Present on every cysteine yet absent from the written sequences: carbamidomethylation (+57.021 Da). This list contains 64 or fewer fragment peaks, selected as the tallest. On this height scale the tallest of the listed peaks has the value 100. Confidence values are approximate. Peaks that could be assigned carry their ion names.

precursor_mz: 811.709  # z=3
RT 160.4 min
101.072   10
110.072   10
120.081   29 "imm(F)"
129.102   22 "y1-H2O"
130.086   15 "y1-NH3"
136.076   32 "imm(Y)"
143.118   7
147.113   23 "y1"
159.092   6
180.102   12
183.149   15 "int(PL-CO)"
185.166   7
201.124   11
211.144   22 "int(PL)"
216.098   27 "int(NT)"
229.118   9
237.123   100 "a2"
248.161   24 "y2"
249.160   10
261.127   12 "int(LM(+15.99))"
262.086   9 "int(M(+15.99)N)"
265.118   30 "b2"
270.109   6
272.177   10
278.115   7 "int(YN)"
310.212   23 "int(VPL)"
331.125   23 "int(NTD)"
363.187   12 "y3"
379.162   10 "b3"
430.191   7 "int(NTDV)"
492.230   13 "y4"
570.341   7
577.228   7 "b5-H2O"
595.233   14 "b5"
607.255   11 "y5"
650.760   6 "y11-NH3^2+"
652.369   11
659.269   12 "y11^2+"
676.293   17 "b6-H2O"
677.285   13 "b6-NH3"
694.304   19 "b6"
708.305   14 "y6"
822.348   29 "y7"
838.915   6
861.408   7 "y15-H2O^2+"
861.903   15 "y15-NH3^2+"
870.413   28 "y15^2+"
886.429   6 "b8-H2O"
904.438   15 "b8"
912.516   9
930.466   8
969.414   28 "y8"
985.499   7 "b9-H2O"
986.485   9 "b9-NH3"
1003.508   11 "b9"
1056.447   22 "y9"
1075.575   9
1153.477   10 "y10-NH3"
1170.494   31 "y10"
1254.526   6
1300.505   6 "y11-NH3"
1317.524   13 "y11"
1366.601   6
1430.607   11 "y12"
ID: TYNTDVPLVLM(+15.99)NSFNTDEDTK
Confidence in the match: confident, 99%
Other candidates: none found
Formula: C104H161N25O40S
Backbone bonds with an ion: 17 of 20
Protein: UTP--glucose-1-phosphate uridylyltransferase (UGP2, Q16851)
Protein's organism: Homo sapiens

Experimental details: Sample from Homo sapiens. Proteomic profiling of purified human hepatocytes and the HepG2 hepatoma cell line. Runs appear to include lysate (L) and trypsin-digest (T) preparations across several sample batches. Recorded for this sample: method: Q Exactive, LC-MS/MS. Proteins were digested with trypsin. Precursors were fragmented using HCD.